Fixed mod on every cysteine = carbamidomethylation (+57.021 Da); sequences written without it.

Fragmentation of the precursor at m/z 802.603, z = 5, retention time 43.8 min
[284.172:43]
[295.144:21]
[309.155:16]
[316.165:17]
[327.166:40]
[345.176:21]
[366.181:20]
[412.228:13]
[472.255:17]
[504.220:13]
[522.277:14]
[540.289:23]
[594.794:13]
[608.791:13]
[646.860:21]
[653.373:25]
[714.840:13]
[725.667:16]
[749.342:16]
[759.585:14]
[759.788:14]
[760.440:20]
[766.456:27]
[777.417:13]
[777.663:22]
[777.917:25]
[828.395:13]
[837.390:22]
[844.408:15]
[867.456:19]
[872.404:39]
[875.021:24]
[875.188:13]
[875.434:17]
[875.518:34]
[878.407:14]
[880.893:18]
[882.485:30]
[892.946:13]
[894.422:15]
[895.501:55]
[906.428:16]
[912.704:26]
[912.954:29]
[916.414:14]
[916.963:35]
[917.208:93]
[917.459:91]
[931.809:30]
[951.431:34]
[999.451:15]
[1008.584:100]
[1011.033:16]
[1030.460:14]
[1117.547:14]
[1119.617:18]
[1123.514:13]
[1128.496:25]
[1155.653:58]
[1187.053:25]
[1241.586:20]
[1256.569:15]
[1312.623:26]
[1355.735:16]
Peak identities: 284.172 (y2), 316.165 (internal PAF), 327.166 (b3-18), 345.176 (b3), 412.228 (y3), 472.255 (internal PLFN), 504.220 (internal PGPHD), 522.277 (y4-18), 540.289 (y4), 608.791 (b11^2), 646.860 (y10^2), 653.373 (y5), 725.667 (b21^3), 749.342 (b22^3), 766.456 (y6), 777.417 (y12^2), 882.485 (y14^2), 895.501 (y7), 906.428 (b26^3), 931.809 (y25^3), 1008.584 (y8), 1011.033 (y17^2), 1123.514 (b22^2), 1155.653 (y9)
Candidate peptides:
1. TDKPAFSFQGHPEASPGPHDAAPLFNHFIELIQQHK - 90%
Mods: none
Molecular formula: C184H266N50O52
Calculated monoisotopic mass: 4007.9707 Da
Backbone bonds with an ion: 15 of 35
Protein match: Carbamoyl phosphate synthase small chain (carA, B6ENC9)
Observed mass: 4007.979 Da

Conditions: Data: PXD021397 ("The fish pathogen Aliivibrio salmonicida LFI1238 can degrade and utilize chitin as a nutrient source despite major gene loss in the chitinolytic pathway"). Biological source: Aliivibrio salmonicida LFI1238. Sample conditions: strain: LFI1238; medium: minimal medium with 1% beta-chitin as sole carbon source; time: mid-exponential phase. Proteins were digested with trypsin. MS2 spectra: HCD, acquired on Q Exactive.